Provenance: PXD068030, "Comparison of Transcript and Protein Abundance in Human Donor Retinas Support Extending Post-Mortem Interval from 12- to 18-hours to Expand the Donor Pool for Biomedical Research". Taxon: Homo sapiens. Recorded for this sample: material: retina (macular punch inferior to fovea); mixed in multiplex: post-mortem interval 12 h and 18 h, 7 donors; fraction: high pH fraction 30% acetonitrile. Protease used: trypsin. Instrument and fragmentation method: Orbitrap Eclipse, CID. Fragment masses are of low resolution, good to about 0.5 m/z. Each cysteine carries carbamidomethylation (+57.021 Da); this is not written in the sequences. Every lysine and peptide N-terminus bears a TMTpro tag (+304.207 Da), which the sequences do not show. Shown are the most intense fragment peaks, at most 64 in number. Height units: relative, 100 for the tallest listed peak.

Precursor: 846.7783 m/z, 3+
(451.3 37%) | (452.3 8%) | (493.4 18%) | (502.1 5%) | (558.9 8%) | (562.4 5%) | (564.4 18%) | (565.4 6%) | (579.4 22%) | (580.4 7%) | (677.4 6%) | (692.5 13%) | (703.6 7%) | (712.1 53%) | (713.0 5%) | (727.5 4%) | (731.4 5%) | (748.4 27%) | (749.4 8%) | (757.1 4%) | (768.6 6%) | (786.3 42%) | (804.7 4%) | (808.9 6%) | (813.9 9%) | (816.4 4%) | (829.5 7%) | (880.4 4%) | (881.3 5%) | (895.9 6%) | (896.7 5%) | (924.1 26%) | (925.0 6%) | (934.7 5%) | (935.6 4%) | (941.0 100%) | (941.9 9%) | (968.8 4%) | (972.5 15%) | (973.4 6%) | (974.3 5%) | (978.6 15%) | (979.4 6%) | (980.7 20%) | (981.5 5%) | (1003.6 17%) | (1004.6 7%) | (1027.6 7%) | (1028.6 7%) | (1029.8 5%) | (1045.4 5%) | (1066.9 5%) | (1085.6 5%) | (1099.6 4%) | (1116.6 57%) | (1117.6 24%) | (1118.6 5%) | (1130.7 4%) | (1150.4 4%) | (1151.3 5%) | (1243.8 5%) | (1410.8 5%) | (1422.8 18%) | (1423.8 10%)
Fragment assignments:
451.3,y(1) +K
579.4,y(2) +Q
692.5,y(3) +L
1422.8,y(8)
712.1,y(8)(2+)
768.6,y(9)(2+) +L
677.4,b(4)
748.4,b(5) +A
1003.6,b(8) +PSA
1116.6,b(9) +L
558.9,b(9)(2+)
924.1,b(14)(2+)
980.7,b(15)(2+) +L
562.4,y(2)-17
493.4,b(8)-18(2+)
452.3,y(1) M+1
580.4,y(2) M+1
749.4,b(5) M+1
1004.6,b(8) M+1
1117.6,b(9) M+1
1423.8,y(8) M+1
Suggested sequence: ADGEAPSALPYCYFLQK
Assignment confidence: 0.99
Theoretical neutral mass: 2537.3121 Da
Cleavages seen: 7 of 16
Protein: Isoform 2 of Elongation factor 1-delta (EEF1D, P29692-2)
Location: 294-310